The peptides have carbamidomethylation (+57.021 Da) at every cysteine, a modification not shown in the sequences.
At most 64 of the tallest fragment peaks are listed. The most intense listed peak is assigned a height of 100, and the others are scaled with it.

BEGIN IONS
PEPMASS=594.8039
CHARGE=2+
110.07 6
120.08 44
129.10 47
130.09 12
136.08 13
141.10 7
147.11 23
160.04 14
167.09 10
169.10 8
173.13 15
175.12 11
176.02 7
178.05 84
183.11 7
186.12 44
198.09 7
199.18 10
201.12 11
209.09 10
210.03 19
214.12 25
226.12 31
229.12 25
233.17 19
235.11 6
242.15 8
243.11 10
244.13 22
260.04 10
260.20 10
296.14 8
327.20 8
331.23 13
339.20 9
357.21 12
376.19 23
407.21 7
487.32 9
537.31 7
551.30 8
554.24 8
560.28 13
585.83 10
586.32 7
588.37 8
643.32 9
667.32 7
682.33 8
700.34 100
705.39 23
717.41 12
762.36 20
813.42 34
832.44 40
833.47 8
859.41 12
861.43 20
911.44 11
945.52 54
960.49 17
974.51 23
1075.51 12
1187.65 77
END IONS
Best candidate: LDFIGNSTGHK
Conf.: secure
Other possibilities: none in contention
Elemental formula: C52H81N15O17; Theoretical neutral mass: 1187.5935 Da; Source protein: Proliferation marker protein Ki-67 (Mki67, E9PVX6); Residues: 1889-1899
Explained peaks: 147.11: y_1; 643.32: y_6; 700.34: y_7; 813.42: y_8; 407.21: y_8^2; 960.49: y_9; 1075.51: y_10; 229.12: b_2; 376.19: b_3; 129.10: y_1-H2O; 130.09: y_1-NH3; 682.33: y_7-H2O; 201.12: a_2; 296.14: TGH internal; 110.07: H immonium; 120.08: F immonium

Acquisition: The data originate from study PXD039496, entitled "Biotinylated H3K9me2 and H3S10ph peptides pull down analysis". This one is from Mus musculus. Recorded for this sample: strain: EGFP-SSC cell line; material: spermatogonial stem cell lysate; time: 48 h differentiation co-culture; extract: biotin-streptavidin peptide pull-down, on-bead digest. The proteins had been digested by trypsin. Instrument of acquisition: Orbitrap Fusion Lumos. Fragments with a clear isotope pattern were recalculated as singly charged ions.